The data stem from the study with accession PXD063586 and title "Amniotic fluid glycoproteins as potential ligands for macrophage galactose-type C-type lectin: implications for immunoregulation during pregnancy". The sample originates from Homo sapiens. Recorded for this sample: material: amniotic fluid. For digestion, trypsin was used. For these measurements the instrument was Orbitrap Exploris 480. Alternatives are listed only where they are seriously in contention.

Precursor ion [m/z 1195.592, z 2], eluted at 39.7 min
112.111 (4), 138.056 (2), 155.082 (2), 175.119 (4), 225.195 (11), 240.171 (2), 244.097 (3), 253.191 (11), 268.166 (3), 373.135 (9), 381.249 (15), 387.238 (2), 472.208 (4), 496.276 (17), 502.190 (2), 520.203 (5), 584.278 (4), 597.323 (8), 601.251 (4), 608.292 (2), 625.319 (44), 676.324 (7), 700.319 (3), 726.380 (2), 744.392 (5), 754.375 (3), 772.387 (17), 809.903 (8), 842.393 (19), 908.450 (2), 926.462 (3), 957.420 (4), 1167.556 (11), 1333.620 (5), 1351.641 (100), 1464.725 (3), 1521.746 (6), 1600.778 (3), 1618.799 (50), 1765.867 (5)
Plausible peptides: {"(+26.02)-LLQDEFPGIPSPLDAAVEC(+57.02)HR": 0.90}
Modifications: an acetaldehyde adduct on the N-terminus and carbamidomethylation on C19 | Calculated monoisotopic mass: 2389.1736 Da | Matched intensity: 97% | Bonds covered: 15 of 20 | Protein match: Hemopexin (HPX, P02790) | Position in protein: 131-151 | Species: Homo sapiens | Measured neutral mass: 2389.169 Da
Fragment annotation: 112.11 (a1) | 155.08 (internal PG) | 175.12 (y1) | 225.20 (a2) | 253.19 (b2) | 268.17 (internal PGI) | 373.14 (internal QDE) | 381.25 (b3) | 472.21 (y3) | 496.28 (b4) | 520.20 (internal QDEF) | 584.28 (y10^2) | 597.32 (a5) | 601.25 (y4) | 608.29 (b5-NH3) | 625.32 (b5) | 676.32 (y12^2) | 700.32 (y5) | 744.39 (a6) | 754.38 (b6-H2O) | 772.39 (b6) | 809.90 (y15^2) | 842.39 (y7) | 908.45 (b8-H2O) | 926.46 (b8) | 957.42 (y8) | 1167.56 (y10) | 1333.62 (y12-H2O) | 1351.64 (y12) | 1464.73 (y13) | 1521.75 (y14) | 1600.78 (y15-H2O) | 1618.80 (y15) | 1765.87 (y16)